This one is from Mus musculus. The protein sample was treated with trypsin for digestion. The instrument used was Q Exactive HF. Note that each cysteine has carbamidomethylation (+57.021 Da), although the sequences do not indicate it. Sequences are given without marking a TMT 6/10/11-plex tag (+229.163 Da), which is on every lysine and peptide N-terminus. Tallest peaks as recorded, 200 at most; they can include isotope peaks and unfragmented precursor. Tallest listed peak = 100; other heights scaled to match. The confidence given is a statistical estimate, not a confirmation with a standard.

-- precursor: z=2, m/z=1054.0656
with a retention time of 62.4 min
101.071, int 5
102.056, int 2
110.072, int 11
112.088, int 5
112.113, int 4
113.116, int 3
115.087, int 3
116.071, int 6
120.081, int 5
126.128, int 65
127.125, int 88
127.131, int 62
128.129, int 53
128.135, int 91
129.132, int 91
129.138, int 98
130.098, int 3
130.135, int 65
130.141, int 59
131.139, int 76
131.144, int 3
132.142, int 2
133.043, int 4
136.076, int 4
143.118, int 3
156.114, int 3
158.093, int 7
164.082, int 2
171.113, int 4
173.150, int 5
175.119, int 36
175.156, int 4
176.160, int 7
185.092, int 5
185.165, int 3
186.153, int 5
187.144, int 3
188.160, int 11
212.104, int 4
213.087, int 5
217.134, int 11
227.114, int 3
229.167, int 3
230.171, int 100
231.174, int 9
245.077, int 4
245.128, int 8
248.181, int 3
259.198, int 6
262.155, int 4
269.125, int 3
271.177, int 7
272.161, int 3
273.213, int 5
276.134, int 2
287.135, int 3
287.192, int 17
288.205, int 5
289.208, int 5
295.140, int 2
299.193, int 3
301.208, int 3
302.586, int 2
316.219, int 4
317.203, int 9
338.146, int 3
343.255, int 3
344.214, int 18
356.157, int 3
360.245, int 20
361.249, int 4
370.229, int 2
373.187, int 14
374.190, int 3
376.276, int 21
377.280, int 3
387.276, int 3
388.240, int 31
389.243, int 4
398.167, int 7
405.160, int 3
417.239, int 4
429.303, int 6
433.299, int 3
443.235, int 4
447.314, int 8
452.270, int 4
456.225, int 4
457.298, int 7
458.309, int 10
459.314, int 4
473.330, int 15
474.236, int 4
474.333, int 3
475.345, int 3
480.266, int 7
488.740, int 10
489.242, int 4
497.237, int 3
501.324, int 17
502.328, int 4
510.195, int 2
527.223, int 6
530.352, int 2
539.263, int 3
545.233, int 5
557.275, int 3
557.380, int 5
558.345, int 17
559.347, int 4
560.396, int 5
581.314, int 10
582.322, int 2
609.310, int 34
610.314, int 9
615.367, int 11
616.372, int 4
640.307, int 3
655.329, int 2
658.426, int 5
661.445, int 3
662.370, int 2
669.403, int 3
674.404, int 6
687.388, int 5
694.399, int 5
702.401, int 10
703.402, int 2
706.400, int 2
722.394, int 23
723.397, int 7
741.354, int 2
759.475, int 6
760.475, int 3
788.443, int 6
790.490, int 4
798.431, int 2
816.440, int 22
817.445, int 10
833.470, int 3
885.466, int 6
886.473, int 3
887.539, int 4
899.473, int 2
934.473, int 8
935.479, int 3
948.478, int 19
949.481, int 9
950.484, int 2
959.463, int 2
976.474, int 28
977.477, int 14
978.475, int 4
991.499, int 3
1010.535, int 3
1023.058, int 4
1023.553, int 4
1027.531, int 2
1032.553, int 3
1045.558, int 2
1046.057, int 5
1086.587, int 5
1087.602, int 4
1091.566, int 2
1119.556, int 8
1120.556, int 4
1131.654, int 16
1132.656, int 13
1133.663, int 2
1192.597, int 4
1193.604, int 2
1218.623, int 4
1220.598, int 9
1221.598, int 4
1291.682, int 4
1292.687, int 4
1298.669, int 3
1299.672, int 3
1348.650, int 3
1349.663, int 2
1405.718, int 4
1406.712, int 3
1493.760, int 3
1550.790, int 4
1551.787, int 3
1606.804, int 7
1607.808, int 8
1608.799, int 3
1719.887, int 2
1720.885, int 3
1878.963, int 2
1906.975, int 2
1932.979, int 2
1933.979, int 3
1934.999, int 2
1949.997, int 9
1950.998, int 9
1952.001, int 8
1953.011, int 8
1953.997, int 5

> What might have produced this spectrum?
{"GTLGGSNCPFQTTVAVLR": "99%"}

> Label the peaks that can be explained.
- y1, 175.12
- y2, 288.21
- y3, 387.28
- y4, 458.31
- y5, 557.38
- y6, 658.43
- y7, 759.48
- y8, 887.54
- y10, 1131.65
- y11, 1291.68
- y12, 1405.72
- y15, 1606.80
- y16, 1719.89
- b1, 287.19
- b2, 388.24
- b3, 501.32
- b4, 558.35
- b5, 615.37
- b6, 702.40
- b7, 816.44
- b8, 976.47
- b10, 1220.60
- b11, 1348.65
- y1-NH3, 158.09
- y2-NH3, 271.18
- b2-H2O, 370.23
- b7-H2O, 798.43
- a1, 259.20
- a2, 360.25
- a3, 473.33
- a4, 530.35
- a6, 674.40
- a7, 788.44
- a8, 948.48
- a10, 1192.60
- prec-NH3^2+, 1045.56
- TLG internal, 272.16
- PFQ internal, 373.19
- CPF internal, 405.16
- PFQT internal, 474.24
- imm(Q), 101.07
- imm(R-NH3), 112.09
- imm(F), 120.08
- imm(C(cam)), 133.04
- tag ion, 230.17
- reporter ion, 126.13
- reporter ion, 127.13
- reporter ion, 127.13
- reporter ion, 128.13
- reporter ion, 128.14
- reporter ion, 129.13
- reporter ion, 129.14
- reporter ion, 130.14
- reporter ion, 130.14
- reporter ion, 131.14
- reporter ion, 131.14
- reporter ion M+1, 132.14
- tag ion M+1, 231.17
- a2 M+1, 361.25
- PFQ internal M+1, 374.19
- b2 M+1, 389.24
- y4 M+1, 459.31
- a3 M+1, 474.33
- b3 M+1, 502.33
- b4 M+1, 559.35
- b5 M+1, 616.37
- b6 M+1, 703.40
- y7 M+1, 760.48
- b7 M+1, 817.45
- a8 M+1, 949.48
- a8 M+2, 950.48
- b8 M+1, 977.48
- b8 M+2, 978.48
- prec-NH3^2+ M+1, 1046.06
- y10 M+1, 1132.66
- y10 M+2, 1133.66
- a10 M+1, 1193.60
- b10 M+1, 1221.60
- y11 M+1, 1292.69
- b11 M+1, 1349.66
- y12 M+1, 1406.71
- y15 M+1, 1607.81
- y15 M+2, 1608.80
- y16 M+1, 1720.89

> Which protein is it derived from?
Heme oxygenase 2 (Hmox2, O70252), residues 274 to 291.